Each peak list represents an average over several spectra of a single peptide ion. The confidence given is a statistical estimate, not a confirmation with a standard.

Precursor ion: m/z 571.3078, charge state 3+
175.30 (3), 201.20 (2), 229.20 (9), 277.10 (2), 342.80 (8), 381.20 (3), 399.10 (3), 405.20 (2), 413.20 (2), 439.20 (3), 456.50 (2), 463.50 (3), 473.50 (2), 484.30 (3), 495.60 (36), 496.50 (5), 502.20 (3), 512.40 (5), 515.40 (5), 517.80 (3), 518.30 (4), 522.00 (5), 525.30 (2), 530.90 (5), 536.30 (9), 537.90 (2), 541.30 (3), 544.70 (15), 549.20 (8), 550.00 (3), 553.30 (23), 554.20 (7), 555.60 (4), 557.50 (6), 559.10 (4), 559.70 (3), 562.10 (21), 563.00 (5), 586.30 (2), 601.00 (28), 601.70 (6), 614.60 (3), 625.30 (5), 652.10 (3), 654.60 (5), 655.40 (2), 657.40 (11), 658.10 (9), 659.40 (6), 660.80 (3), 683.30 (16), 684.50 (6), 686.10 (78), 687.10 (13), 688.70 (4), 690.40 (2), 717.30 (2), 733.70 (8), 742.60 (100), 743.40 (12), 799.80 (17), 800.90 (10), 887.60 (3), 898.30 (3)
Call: LDIGLLM[Oxidation]EKPTFYR
Estimated probability: 99%
Theoretical neutral mass: 1710.9015 Da
Source protein: Hydroxamate-type ferrichrome siderophore peptide synthetase (sib1, Q9P7T1)
Residues: 3816-3829
Order not fixed by the main ion series: M7-K9, T11-R14
Marked peaks: 742.60 [y12++], 686.10 [y11++], 495.60 [y12+++], 601.00 [y9++], 799.80 [y13++], 683.30 [y5], 544.70 [y8++], 657.40 [y10++], 229.20 [b2], 512.40 [b5], 625.30 [b6], 515.40 [b9++], 381.20 [b4-H2O], 399.10 [b4], 586.30 [y4], 201.20 [a2]

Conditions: The material is from Schizosaccharomyces pombe. Fragmentation used: CID. Expect fragment mass errors of up to 0.5 m/z.